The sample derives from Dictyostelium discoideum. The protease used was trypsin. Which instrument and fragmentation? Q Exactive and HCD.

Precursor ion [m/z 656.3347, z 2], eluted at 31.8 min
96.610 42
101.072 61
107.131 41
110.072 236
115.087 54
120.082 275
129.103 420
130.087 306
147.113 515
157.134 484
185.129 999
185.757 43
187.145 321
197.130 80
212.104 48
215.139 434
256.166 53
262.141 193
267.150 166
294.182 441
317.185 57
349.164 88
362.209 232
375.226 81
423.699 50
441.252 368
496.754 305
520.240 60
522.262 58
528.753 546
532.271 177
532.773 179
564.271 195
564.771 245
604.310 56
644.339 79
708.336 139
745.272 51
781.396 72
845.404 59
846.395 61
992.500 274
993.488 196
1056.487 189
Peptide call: LAAPNHWM(ox)LDK (0.99)
Mods: oxidation on M8; Formula: C59H90N16O16S; Theoretical neutral mass: 1310.6441 Da; Explained intensity: 66%; Bond coverage: 8 of 10; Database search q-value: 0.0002; Source protein: Small ribosomal subunit protein eS4 (rps4, P51405); Residues: 12-22; Measured neutral mass: 1310.655 Da; Order taken from the database: L1-A2, P4-N5
Annotated peaks:
mz,ion
185.13,b2
528.75,y8^2
147.11,y1
157.13,a2
129.10,y1-H2O
130.09,y1-NH3
496.75,y8-CH4SO^2
992.50,y8-CH4SO
564.77,y9^2+i
110.07,Imm-H
564.27,y9^2
262.14,y2
1056.49,y8
532.77,y9-CH4SO^2+i
532.27,y9-CH4SO^2
708.34,y5
349.16,PNH internal
375.23,y3
644.34,y5-CH4SO
520.24,y8-NH3^2
845.40,y6
522.26,y4
256.17,b3
212.10,PN internal